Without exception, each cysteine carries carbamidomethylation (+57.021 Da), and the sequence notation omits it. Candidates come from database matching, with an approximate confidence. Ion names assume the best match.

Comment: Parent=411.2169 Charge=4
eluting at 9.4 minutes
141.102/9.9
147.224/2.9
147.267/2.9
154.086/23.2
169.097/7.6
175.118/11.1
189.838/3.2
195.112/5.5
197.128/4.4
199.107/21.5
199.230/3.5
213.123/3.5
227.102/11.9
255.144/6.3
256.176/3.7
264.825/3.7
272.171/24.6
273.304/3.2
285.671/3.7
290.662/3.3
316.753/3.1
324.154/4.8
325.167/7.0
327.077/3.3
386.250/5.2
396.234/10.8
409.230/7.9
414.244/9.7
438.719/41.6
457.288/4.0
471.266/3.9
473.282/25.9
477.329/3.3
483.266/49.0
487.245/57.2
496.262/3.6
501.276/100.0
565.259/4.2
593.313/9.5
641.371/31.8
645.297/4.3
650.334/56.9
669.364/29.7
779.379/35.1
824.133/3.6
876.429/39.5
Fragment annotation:
175.118: y1 +R
272.171: y2 +P
409.230: y3 +H
496.262: y4 +S
593.313: y5 +P
650.334: y6 +G
779.379: y7 +E
876.429: y8 +P
438.719: y8++
487.245: y9++ +P
325.167: y9+++
256.176: b2 +RV
414.244: b4 +AS
501.276: b5 +S
669.364: b7 +PA
255.144: y2-NH3
396.234: b4-H2O
483.266: b5-H2O
290.662: b6-H2O++
386.250: a4
473.282: a5
641.371: a7
141.102: int PA-CO
169.097: int PA
195.112: int PP
199.107: int PE-CO
227.102: int PE
324.154: int PPE
565.259: int PPEGPS
Likeliest peptide: RVASSPAPPEGPSHPR
Confidence: 0.99
Molecular formula: C70H112N24O22; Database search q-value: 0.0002; Observed mass: 1640.838 Da; Residues whose order the peaks leave open: R1-V2, A3-S4, P6-A7

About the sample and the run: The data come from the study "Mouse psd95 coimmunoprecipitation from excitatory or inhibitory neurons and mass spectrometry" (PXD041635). Taxon: Mus musculus. Sample details: genotype: PSD95-GFP knock-in, Cre in vGAT inhibitory neurons; neuron type: inhibitory; extract: GFP nanobody pull-down of PSD95 complexes. Digestion: trypsin. Instrument: LTQ (fragmentation by HCD).